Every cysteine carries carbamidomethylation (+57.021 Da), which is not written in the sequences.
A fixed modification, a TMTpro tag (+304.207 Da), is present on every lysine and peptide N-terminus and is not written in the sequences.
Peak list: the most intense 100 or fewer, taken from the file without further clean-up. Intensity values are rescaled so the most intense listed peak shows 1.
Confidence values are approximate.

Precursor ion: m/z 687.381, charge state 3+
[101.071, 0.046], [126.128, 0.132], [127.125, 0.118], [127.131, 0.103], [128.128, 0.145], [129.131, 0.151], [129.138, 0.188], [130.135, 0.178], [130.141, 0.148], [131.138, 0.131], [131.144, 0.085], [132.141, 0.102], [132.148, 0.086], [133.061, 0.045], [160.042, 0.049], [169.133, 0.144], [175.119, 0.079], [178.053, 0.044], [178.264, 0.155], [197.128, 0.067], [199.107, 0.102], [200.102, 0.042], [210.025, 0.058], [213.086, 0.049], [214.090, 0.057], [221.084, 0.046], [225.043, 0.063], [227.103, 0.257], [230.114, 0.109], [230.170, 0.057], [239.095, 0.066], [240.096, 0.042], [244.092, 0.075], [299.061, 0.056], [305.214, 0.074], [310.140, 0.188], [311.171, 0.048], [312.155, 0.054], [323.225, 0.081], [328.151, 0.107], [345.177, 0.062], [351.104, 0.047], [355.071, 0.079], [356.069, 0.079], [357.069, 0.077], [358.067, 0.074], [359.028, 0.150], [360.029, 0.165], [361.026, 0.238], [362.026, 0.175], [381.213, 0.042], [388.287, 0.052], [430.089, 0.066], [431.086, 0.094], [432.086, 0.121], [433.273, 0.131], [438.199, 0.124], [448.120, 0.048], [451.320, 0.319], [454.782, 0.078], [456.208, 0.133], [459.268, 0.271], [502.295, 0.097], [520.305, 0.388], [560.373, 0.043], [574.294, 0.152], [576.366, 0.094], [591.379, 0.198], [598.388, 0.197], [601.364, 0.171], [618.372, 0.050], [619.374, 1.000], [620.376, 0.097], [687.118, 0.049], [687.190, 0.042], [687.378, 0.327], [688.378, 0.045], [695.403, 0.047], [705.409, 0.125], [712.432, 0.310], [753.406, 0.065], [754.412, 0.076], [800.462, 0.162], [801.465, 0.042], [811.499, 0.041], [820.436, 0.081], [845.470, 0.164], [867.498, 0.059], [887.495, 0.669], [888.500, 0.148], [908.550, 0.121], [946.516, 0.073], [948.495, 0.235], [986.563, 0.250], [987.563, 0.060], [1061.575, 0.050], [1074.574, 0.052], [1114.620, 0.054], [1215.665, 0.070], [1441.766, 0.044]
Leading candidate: QSVPETQVSILDNGLR
How sure: 0.99
Other candidates: none in contention
PTMs: only the fixed ones
Explained intensity: 55%
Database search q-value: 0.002
Protein: Cytochrome b-c1 complex subunit 1, mitochondrial (Uqcrc1, Q9CZ13)
Position in protein: 43-58
Protein's organism: Mus musculus
Fragment assignments: 101.071 (immonium Q), 126.128 (tag reporter), 127.125 (tag reporter), 127.131 (tag reporter), 128.128 (tag reporter), 129.131 (tag reporter), 129.138 (tag reporter), 130.135 (tag reporter), 130.141 (tag reporter), 131.138 (tag reporter), 131.144 (tag reporter), 132.141 (tag reporter), 132.148 (tag reporter), 175.119 (y1), 305.214 (intact tag), 310.140 (internal PET-H2O), 328.151 (internal PET), 433.273 (b1), 456.208 (internal PETQ), 459.268 (y4), 502.295 (b2-H2O), 520.305 (b2), 574.294 (y5), 591.379 (a3), 601.364 (b3-H2O), 619.374 (b3), 620.376 (b3 iso1), 687.378 (precursor 3+), 800.462 (y7), 801.465 (y7 iso1), 845.470 (b5), 887.495 (y8), 888.500 (y8 iso1), 946.516 (b6), 986.563 (y9), 987.563 (y9 iso1), 1074.574 (b7), 1114.620 (y10), 1215.665 (y11), 1441.766 (y13)

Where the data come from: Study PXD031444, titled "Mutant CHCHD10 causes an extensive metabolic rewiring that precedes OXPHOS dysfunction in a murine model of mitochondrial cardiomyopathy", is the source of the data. Sampled organism(s): Mus musculus. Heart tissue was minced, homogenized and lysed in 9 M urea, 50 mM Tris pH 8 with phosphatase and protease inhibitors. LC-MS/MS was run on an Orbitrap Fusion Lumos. Experimental condition: material: heart. Protease for the digest: trypsin. Instrument: Orbitrap Fusion Lumos (fragmentation by HCD).